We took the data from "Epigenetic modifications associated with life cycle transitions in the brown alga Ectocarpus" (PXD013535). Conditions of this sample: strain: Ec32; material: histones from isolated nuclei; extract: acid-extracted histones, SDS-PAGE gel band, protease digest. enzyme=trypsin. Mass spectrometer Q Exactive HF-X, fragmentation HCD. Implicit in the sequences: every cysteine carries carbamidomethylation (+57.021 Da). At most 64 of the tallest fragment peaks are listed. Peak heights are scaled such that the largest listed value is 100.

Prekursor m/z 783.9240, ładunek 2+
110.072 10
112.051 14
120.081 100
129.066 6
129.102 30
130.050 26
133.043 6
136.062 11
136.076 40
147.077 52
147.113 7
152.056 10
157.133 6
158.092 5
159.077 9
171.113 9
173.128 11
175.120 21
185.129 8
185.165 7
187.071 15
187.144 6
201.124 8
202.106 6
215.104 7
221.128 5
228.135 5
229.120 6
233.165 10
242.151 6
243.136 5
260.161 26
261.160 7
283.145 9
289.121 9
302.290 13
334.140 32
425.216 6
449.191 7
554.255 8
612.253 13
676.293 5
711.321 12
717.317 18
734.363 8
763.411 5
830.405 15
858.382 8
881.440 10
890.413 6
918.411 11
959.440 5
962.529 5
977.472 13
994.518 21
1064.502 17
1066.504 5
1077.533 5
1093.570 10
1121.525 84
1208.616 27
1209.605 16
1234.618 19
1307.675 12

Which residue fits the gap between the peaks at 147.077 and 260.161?
Gap 113.084: leucine or isoleucine (L/I), residue mass 113.084.

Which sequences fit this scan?
KTEIFDFLVDVIQ, 99%

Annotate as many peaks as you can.
147.077 is y1 | 260.161 is y2 | 734.363 is b6 | 881.440 is b7 | 994.518 is b8 | 1208.616 is b10 | 1307.675 is b11 | 129.066 is y1-H2O | 130.050 is y1-NH3 | 242.151 is y2-H2O | 243.136 is y2-NH3 | 120.081 is immonium F
Probably mixed in: DAFLGSFLYEYSR [z=2] - 175.120 is y1 | 187.071 is b2 | 334.140 is b3 | 425.216 is y3 | 554.255 is y4 | 717.317 is y5 | 830.405 is y6 | 977.472 is y7 | 1064.502 is y8 | 1121.525 is y9